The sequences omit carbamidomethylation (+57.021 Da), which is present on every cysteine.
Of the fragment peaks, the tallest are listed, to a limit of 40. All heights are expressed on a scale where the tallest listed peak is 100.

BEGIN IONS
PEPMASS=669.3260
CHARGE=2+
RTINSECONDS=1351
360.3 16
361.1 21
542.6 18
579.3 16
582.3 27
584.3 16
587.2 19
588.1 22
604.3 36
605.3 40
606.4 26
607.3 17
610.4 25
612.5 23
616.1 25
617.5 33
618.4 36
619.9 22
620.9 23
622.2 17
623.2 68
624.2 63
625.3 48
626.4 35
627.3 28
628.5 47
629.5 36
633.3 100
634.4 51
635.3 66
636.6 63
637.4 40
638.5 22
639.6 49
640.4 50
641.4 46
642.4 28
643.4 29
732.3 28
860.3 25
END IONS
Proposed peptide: NYTVQKEDQGR, probability 90%
Modified residues: none
Elemental formula: C55H88N18O21
Calculated monoisotopic mass: 1336.6371 Da
Precursor error: +0.2 ppm
Cleavages seen: 5 of 10
Protein: Uncharacterized protein (TCDM_02643, V5BQQ6)
Species: Trypanosoma cruzi
Observed mass: 1336.637 Da
Residues whose order the peaks leave open: Y2-V4, E7-D8, Q9-R11
Assignments:
mz,ion
604.3,y5
732.3,y6
860.3,y7
612.5,y10++
361.1,b3-H2O
360.3,y3

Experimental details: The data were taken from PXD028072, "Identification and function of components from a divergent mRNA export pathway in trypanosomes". The sample was obtained from Trypanosoma cruzi Dm28c. The sample: strain: Dm28c; treatment: pull-down bait TcSub2. Digested with trypsin. Tandem mass spectra were obtained on LTQ Orbitrap XL ETD. Fragment tolerance: 0.5 m/z.